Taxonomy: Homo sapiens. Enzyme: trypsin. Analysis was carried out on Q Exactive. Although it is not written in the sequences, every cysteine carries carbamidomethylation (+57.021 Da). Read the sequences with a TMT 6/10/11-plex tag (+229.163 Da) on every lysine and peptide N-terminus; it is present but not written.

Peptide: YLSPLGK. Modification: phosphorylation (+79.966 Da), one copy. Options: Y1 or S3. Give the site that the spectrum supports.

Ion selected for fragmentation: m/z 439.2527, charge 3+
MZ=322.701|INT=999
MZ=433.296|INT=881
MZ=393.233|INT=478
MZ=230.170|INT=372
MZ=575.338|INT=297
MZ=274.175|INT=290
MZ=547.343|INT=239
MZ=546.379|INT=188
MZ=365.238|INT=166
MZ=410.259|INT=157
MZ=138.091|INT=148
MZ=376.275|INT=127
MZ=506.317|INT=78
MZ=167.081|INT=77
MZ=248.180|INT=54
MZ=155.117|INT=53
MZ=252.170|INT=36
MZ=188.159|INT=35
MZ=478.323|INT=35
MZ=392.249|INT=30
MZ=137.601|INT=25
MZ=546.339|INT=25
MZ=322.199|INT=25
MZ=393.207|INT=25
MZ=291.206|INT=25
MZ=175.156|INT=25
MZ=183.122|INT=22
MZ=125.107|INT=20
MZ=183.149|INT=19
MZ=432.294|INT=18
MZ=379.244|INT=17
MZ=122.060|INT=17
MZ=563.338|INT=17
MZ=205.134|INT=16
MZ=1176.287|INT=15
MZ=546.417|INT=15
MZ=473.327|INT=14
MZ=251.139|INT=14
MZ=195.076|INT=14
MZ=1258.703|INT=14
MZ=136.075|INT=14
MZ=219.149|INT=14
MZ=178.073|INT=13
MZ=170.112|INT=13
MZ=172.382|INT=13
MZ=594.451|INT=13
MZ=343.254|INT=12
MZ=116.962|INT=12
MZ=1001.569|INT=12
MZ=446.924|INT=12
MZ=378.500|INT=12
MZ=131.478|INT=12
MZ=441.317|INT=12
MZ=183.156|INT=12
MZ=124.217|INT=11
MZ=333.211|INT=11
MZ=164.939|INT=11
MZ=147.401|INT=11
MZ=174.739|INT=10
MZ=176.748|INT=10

A modification at S3 accounts for b1 at 393.233 and b2 at 506.317, whereas one at Y1 does not. S3 carries the modification: YLS(ph)PLGK.

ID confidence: 99%
Peak labels:
433.30: y2
393.23: b1
230.17: whole tag
575.34: b3-H3PO4
546.38: y3
365.24: a1
376.28: y1
506.32: b2
478.32: a2
136.08: Imm-Y